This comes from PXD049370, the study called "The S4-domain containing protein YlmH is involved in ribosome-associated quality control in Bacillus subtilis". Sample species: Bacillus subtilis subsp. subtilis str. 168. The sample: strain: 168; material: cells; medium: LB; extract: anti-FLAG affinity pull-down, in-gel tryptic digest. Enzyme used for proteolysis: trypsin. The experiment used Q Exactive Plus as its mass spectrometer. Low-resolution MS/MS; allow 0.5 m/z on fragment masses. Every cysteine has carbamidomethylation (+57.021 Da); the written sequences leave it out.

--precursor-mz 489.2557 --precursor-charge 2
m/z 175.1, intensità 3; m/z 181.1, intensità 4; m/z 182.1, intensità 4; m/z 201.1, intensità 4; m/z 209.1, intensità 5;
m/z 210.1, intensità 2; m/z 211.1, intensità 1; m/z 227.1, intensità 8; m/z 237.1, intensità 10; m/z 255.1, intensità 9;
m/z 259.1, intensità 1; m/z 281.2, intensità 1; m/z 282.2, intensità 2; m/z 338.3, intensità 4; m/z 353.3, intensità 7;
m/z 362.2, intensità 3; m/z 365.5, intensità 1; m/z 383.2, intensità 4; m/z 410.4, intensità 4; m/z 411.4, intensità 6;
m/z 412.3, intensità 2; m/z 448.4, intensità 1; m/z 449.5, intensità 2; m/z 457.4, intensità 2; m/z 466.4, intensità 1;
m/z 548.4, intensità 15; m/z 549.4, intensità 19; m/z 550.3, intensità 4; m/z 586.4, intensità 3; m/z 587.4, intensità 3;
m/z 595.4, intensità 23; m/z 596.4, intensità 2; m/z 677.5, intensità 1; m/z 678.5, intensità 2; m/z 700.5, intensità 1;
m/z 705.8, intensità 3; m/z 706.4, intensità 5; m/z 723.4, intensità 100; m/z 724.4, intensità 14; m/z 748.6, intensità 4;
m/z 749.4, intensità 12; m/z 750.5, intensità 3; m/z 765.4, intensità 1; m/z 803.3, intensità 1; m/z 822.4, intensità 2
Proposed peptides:
1) [Acetyl]-IVQEQYR [0.80]
Observed mass: 976.497 Da
Marked peaks:
175.1	y1
227.1	a2
237.1	b2-H2O
255.1	b2
338.3	y2
362.2	y5++
383.2	b3
595.4	y4
596.4	y4 M+1
706.4	y5-NH3
723.4	y5
724.4	y5 M+1